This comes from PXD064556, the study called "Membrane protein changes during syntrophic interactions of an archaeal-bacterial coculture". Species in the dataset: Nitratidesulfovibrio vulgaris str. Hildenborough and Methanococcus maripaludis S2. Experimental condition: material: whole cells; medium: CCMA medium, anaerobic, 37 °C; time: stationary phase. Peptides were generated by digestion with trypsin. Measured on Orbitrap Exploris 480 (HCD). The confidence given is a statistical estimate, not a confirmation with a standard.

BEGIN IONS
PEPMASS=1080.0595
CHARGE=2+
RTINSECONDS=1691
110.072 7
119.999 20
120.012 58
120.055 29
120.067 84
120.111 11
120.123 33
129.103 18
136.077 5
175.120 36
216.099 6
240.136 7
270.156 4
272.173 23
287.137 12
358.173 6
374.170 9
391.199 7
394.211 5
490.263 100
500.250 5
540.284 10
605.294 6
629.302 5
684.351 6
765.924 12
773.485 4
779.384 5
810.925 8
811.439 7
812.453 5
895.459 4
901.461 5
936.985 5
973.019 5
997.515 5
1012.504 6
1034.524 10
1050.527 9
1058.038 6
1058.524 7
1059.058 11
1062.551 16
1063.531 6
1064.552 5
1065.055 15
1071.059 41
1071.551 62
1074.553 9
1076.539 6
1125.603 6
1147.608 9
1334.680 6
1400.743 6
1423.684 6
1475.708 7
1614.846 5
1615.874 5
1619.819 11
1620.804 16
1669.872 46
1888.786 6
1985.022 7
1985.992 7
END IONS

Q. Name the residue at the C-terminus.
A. Arginine [R].

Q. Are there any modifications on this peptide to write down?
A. No.

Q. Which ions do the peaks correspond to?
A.
175.120: y1 +R
391.199: y3 +SE
490.263: y4 +V
605.294: y5 +D
1034.524: y10
1147.608: y11 +L
765.924: y14²⁺ +INR
901.461: y17²⁺ +AAE
936.985: y18²⁺ +A
216.099: b2 +SQ
287.137: b3 +A
358.173: b4 +A
500.250: b6 +AA
629.302: b7 +E
1012.504: b10 +INR
1125.603: b11 +L
1669.872: b17
1985.022: b20 +VSE
374.170: y3-NH3
1400.743: y13-NH3
1071.059: precursor-H2O²⁺
1071.551: precursor-NH3²⁺

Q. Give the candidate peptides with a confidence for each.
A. SQAAAAEINRLSAASLDVSER
Estimated probability: 99%

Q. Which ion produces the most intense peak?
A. m/z 490.263 is assigned as y4, that is, the last 4 residues (VSER), charge 1+.

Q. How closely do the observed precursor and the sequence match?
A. Error in ppm: +3.1 (calculated m/z 1080.0562).